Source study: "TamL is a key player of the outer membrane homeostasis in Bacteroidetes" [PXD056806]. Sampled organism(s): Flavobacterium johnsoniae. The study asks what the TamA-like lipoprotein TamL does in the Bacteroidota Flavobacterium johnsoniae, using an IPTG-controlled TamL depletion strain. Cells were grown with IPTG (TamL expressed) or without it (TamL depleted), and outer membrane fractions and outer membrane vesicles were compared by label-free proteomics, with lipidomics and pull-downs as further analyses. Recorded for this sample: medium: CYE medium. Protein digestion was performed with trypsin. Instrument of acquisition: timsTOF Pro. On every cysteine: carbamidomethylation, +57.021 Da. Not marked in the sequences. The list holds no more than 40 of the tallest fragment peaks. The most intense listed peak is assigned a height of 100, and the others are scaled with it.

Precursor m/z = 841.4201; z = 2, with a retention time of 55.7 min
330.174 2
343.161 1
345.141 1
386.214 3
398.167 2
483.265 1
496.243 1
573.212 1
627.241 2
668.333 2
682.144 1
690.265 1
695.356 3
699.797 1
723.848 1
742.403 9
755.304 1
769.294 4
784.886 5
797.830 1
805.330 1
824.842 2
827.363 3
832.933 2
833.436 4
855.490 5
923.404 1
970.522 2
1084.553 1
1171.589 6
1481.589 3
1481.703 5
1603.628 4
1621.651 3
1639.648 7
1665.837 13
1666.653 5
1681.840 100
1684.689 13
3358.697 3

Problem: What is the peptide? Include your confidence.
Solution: LSFYSNDLPMKNPR
How sure: secure, 99%

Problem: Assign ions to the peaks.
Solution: 386.214 (y3+), 742.403 (y6+), 784.886 (y13++), 827.363 (b7+), 855.490 (y7+), 923.404 (b8-NH3+), 970.522 (y8+), 1084.553 (y9+), 1171.589 (y10+), 1481.703 (y12+), 1681.840 (prec+)

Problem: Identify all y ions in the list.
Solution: y3, y6, y7, y8, y9, y10, y12 and y13.